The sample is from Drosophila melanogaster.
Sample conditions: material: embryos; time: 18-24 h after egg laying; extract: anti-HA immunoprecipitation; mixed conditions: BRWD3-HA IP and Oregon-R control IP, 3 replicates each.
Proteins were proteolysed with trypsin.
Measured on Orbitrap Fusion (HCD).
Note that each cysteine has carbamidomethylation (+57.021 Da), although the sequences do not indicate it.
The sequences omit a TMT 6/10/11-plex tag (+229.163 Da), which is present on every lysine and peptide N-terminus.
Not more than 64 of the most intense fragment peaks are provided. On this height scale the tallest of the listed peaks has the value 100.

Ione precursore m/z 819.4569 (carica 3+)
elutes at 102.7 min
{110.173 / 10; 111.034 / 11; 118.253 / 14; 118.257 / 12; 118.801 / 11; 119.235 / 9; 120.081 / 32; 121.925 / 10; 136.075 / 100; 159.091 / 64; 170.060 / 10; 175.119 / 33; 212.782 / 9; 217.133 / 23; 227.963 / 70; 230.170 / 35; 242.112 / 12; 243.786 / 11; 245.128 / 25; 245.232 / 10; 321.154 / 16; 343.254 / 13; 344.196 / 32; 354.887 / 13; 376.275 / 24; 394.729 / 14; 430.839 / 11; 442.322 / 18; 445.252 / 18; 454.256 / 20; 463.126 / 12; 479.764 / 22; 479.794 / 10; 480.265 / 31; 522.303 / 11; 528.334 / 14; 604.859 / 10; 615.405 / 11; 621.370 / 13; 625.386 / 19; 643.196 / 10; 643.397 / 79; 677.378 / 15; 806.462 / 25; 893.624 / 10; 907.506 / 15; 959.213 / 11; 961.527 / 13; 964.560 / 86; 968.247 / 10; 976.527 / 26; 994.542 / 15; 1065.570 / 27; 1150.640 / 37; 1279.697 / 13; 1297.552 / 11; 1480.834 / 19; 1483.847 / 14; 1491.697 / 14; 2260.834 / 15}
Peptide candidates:
1. IVGGSYTSALQWPFVVAIYR, probability 99%
Chemical formula: C115[13C]4H179N26[15N]O29; Theoretical neutral mass: 2455.3467 Da; Error: +0.9 ppm; Cleavages seen: 12 of 19; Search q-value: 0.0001; Protein match: Serine protease ndl (ndl, P98159); Residues: 1145-1164; Taxon: Drosophila melanogaster; Neutral mass: 2455.349 Da
Matched peaks:
ion	m/z
immonium Y	136.075
y8	964.560
b5	643.397
immonium W	159.091
y9	1150.640
tag ion	230.170
y1	175.119
internal PFV	344.196
immonium F	120.081
b9	1065.570
b8-H2O	976.527
b6	806.462
internal PF	245.128
internal PF-CO	217.133
b5-H2O	625.386
b2	442.322
y2-NH3	321.154
b8	994.542
b7	907.506
b1	343.254
y5	621.370
a5	615.405
y4	522.303